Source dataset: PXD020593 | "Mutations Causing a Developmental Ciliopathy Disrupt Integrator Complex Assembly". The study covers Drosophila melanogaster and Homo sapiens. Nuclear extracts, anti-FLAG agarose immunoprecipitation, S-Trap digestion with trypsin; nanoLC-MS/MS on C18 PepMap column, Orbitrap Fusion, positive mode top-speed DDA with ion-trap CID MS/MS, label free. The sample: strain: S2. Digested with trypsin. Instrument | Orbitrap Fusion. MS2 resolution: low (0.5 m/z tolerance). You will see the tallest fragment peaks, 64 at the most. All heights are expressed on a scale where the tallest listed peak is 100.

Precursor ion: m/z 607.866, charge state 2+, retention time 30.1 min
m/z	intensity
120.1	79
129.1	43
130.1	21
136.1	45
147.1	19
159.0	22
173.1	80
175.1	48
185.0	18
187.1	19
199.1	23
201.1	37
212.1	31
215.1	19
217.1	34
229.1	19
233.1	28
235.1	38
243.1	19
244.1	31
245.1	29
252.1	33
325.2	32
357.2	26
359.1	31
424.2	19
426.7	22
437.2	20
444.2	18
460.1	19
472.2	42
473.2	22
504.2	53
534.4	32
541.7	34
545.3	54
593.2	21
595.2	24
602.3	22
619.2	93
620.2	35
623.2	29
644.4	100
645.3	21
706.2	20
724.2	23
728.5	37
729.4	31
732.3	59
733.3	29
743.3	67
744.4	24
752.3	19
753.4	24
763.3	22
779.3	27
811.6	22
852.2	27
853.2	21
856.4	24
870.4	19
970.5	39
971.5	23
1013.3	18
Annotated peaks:
* 175.1 = y1+
* 217.1 = a2+
* 245.1 = b2+
* 359.1 = b3+
* 444.2 = a4+
* 472.2 = b4+
* 534.4 = y10++
* 545.3 = y5+
* 644.4 = y6+
* 645.3 = y6+ isotope
* 743.3 = y7+
* 744.4 = y7+ isotope
* 856.4 = y8+
* 970.5 = y9+
* 971.5 = y9+ isotope
Proposed sequence: FPNLVVGVLTR
Match confidence: very high, 99%
Modifications: none
Monoisotopic mass: 1213.7183 Da
Intensity explained: 28%
Bond coverage: 7 of 10
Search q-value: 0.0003
Protein match: General transcription factor IIH subunit 4 (mrn, Q9VUR1)
Position in protein: 368-378
Organism: Drosophila melanogaster
Observed mass: 1213.717 Da